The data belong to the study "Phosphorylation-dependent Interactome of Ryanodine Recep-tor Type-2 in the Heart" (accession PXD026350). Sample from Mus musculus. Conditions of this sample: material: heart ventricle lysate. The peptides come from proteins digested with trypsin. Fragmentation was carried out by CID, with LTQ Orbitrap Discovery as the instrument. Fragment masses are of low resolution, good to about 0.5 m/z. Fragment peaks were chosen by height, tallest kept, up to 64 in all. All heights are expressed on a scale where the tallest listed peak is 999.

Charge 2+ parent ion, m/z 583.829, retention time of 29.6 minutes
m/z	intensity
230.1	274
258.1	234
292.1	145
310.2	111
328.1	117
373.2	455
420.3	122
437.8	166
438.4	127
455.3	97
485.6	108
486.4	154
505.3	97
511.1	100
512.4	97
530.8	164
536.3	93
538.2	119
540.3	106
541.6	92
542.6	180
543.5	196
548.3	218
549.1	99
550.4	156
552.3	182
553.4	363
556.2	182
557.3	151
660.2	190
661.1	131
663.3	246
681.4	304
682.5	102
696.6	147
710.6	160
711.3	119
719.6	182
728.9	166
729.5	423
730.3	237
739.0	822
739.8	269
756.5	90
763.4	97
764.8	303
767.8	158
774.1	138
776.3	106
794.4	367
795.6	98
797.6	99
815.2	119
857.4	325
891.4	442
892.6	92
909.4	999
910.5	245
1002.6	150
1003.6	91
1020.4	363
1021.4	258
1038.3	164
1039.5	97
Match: (cam)-SIDLKDKYK
Match probability: 70%
Next best: other (30%)
Annotation:
230.1	a_2
258.1	b_2
292.1	y_2-H2O
310.2	y_2
373.2	b_3
438.4	y_3
455.3	y_7^2+
486.4	b_4
536.3	y_4-NH3
553.4	y_4
681.4	y_5
682.5	y_5 isotope
711.3	b_6-H2O
729.5	b_6
794.4	y_6
795.6	y_6 isotope
857.4	b_7
909.4	y_7
910.5	y_7 isotope
1002.6	b_8-H2O
1003.6	b_8-H2O isotope
1020.4	b_8
1021.4	b_8 isotope